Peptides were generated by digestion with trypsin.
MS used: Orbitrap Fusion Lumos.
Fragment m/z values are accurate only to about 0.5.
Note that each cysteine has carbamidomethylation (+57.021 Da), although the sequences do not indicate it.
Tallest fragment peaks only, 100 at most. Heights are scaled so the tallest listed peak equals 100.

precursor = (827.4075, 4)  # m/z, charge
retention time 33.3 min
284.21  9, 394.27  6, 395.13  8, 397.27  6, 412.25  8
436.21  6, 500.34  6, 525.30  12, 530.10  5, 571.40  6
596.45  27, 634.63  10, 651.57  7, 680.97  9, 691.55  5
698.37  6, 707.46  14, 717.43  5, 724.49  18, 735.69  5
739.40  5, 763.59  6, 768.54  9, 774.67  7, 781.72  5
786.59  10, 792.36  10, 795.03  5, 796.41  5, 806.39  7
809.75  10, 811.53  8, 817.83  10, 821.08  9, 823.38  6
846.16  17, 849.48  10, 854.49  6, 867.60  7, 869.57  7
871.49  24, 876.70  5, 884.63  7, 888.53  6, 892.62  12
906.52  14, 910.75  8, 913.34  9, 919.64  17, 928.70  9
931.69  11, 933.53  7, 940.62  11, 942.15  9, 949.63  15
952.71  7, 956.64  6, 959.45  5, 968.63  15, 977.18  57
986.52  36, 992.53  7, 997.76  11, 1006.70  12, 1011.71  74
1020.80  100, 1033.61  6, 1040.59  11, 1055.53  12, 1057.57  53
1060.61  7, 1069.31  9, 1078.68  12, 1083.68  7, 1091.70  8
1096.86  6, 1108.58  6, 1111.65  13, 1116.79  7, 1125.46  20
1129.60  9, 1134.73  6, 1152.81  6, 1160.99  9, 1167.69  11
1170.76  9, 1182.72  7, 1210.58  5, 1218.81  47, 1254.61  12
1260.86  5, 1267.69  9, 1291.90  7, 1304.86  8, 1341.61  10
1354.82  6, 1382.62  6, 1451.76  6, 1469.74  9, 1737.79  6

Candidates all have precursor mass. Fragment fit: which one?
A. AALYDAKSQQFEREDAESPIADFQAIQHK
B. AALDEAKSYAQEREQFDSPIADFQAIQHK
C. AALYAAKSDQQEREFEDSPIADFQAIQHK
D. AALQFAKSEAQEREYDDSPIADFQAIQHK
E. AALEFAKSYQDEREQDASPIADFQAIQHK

Option B, AALDEAKSYAQEREQFDSPIADFQAIQHK.

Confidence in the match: high
Matched peaks: {"y2": 284.21, "y3": 412.25, "b5": 500.34, "y4": 525.30, "b6": 571.40, "y5": 596.45, "y11++": 634.63, "b18+++": 680.97, "y6-NH3": 707.46, "b13++": 717.43, "y6": 724.49, "b8-H2O or b21-H2O+++": 768.54, "b8": 786.59, "b15++": 846.16, "y7-NH3": 854.49, "y7": 871.49, "b16++": 919.64, "b9": 949.63, "b17++": 977.18, "y8": 986.52, "a10": 992.53, "y17-H2O++": 1006.70, "b18-H2O++": 1011.71, "b18++": 1020.80, "y9-NH3": 1040.59, "y27+++": 1055.53, "y9": 1057.57, "b19++": 1069.31, "b20++": 1125.46, "b21++": 1160.99, "y10": 1170.76, "b22++": 1218.81, "y11": 1267.69, "y22++": 1304.86, "y12": 1354.82, "y13-H2O": 1451.76, "y13": 1469.74}